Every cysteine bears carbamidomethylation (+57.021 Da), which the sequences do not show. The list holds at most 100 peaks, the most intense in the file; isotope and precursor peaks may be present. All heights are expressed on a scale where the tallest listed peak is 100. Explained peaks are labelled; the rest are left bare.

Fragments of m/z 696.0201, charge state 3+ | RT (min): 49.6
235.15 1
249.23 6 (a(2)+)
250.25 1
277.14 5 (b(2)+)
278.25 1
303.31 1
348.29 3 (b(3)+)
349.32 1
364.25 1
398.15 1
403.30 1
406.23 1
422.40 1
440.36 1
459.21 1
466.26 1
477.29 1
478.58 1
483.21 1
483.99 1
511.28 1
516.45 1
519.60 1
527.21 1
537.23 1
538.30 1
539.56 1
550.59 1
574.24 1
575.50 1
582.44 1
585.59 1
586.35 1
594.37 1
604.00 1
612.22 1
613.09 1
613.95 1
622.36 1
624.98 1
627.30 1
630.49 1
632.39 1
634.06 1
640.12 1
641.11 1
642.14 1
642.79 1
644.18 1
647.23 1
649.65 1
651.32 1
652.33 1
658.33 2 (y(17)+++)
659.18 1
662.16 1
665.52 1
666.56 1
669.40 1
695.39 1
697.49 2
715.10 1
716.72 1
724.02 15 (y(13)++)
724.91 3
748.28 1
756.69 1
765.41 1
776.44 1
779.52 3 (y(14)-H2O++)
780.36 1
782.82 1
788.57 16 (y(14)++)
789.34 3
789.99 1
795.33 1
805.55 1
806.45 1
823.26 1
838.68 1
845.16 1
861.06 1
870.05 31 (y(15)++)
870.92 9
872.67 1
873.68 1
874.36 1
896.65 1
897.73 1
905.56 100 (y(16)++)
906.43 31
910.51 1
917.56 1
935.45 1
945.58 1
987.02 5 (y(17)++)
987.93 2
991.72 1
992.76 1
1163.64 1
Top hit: LYAYEPADTALLLDN(deam)M(ox)KK
Confidence in the match: 75%
Also possible: anything else (25%)

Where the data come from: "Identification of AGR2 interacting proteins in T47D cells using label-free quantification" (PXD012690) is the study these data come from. Biological source: Homo sapiens. The sample: strain: T47D; material: cell lysate pull-down eluate; medium: DMEM high glucose with 10% fetal bovine serum. Proteolysis: trypsin. Fragment spectra were generated by CID and measured on LTQ Orbitrap Velos. Fragment m/z values are accurate only to about 0.5.